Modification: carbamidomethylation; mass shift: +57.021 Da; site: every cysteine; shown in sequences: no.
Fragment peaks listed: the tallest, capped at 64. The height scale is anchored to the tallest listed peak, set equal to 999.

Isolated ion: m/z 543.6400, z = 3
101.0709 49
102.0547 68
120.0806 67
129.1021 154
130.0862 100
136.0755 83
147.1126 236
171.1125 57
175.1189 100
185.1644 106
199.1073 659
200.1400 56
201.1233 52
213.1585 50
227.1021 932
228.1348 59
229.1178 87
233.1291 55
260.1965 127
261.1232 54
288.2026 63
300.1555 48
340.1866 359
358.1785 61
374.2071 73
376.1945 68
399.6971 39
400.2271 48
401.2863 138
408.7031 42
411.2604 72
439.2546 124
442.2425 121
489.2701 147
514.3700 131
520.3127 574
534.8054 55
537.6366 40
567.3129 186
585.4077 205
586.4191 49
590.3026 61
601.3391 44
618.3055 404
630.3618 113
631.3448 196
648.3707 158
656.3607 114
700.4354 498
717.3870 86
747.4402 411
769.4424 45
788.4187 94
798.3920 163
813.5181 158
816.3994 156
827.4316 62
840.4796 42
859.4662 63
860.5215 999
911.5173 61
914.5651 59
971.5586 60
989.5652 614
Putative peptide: FRGQEPTIDALLIR (confident)
Chemical formula: C73H121N21O21; Calculated monoisotopic mass: 1627.9046 Da; Cleavages seen: 8 of 13; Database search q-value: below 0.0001; Stretches of unproven order: F1-P6
Labelled peaks: 101.0709 immonium Q, 102.0547 immonium E, 120.0806 immonium F, 175.1189 y_1, 288.2026 y_2, 300.1555 internal-IDA, 358.1785 b_6²⁺, 399.6971 b_7-H2O²⁺, 401.2863 y_3, 408.7031 b_7²⁺, 514.3700 y_4, 537.6366 p-H2O³⁺, 585.4077 y_5, 700.4354 y_6, 798.3920 b_7-H2O, 813.5181 y_7, 816.3994 b_7, 914.5651 y_8

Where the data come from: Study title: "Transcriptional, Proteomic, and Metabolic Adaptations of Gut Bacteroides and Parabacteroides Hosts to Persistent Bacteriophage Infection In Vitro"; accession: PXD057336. Digestion: trypsin. Tandem mass spectra were obtained on Orbitrap Exploris 480 by means of HCD fragmentation.